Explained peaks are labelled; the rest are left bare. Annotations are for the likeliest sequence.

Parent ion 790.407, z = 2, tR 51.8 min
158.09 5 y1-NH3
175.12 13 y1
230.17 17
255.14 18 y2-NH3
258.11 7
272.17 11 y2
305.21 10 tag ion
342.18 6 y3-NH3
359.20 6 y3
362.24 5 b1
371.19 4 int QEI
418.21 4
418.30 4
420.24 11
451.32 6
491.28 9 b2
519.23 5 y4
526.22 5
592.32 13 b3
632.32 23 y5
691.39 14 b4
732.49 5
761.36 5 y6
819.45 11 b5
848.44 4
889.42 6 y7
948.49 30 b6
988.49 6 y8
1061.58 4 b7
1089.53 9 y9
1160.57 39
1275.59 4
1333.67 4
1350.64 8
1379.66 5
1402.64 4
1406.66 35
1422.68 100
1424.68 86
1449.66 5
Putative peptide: (tmtpro)-GETVQEIC(cam)SPR
Probability correct: 0.99
Theoretical neutral mass: 1578.7996 Da; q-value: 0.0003; Taxon: Mus musculus; Measured neutral mass: 1578.799 Da

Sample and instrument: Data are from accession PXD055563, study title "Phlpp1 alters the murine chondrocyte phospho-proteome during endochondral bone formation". Species: Mus musculus. The sample: material: chondrocytes; extract: total protein (unenriched); fraction: 02. Protease for the digest: trypsin. MS used: Orbitrap Fusion Lumos.